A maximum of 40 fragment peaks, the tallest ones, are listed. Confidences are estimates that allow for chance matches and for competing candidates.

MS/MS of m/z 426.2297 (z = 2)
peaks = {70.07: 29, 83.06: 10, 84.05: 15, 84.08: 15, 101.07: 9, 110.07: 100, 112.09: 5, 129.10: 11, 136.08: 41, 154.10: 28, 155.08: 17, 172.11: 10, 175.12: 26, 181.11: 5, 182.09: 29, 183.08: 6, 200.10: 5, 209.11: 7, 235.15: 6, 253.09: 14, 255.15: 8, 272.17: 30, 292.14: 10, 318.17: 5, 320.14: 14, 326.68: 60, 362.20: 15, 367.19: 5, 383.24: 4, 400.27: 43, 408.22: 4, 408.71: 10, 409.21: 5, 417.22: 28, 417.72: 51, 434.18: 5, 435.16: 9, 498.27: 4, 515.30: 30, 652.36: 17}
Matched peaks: 70.07 (Imm-P), 84.05 (Imm-Q-NH3), 84.08 (Imm-K-NH3), 101.07 (a1), 110.07 (Imm-H), 112.09 (Imm-R-NH3), 172.11 (a2), 175.12 (y1), 181.11 (int(AH-CO)), 182.09 (b2-H2O), 183.08 (b2-NH3), 200.10 (b2), 209.11 (int(AH)), 253.09 (int(HD)), 255.15 (y2-NH3), 272.17 (y2), 318.17 (y5-NH3²⁺), 320.14 (b3-NH3), 326.68 (y5²⁺), 362.20 (y6²⁺), 383.24 (y3-NH3), 400.27 (y3), 417.22 (precursor-H2O²⁺), 417.72 (precursor-NH3²⁺), 434.18 (b4-H2O), 435.16 (b4-NH3), 498.27 (y4-NH3), 515.30 (y4), 652.36 (y5)
Leading candidate: QAHDKPR (almost certain, 99%)
Formula: C35H58N14O11; Error: +4.6 ppm; Bonds covered: 6 of 6; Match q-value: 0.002; Species: Homo sapiens; Precursor neutral mass: 850.445 Da

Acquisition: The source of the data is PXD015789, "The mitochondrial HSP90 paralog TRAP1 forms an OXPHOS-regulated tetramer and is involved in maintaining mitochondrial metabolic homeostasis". The origin of the sample is Homo sapiens. Sample conditions: strain: HEK293T; material: mitochondrial lysate pull-down; treatment: bait: TRAP1 E115A/R402A (low ATPase). The peptides come from proteins digested with trypsin. Instrument = Q Exactive; fragmentation = HCD.